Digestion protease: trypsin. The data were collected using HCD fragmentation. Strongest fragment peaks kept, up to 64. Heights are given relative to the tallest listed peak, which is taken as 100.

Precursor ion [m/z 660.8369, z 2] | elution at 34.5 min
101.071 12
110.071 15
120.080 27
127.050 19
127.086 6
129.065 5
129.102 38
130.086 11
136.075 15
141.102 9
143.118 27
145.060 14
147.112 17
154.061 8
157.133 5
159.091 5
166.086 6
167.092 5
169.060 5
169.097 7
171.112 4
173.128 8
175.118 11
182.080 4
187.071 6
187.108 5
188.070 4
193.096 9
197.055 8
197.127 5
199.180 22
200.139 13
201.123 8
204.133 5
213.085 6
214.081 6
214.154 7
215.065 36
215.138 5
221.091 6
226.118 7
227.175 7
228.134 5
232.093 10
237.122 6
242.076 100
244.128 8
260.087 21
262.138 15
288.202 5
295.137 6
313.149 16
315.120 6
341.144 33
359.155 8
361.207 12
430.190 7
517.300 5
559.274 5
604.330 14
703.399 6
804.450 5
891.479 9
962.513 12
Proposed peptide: (cam)-DSVASTVSGVVDK
Assignment confidence: 0.70
Lower-ranked matches: nothing close
Measured neutral mass: 1319.659 Da
Interpreted peaks: {"129.102": "y1-H2O", "130.086": "y1-NH3", "143.118": "VA-CO internal", "145.060": "a1", "147.112": "y1", "169.097": "SV-H2O internal", "171.112": "VA internal", "173.128": "TV-CO internal", "187.108": "SV internal", "201.123": "TV internal", "232.093": "a2", "242.076": "b2-H2O", "244.128": "y2-H2O", "260.087": "b2", "262.138": "y2", "341.144": "b3-H2O", "359.155": "b3", "361.207": "y3", "430.190": "b4", "517.300": "y5", "604.330": "y6", "703.399": "y7", "804.450": "y8", "891.479": "y9", "962.513": "y10"}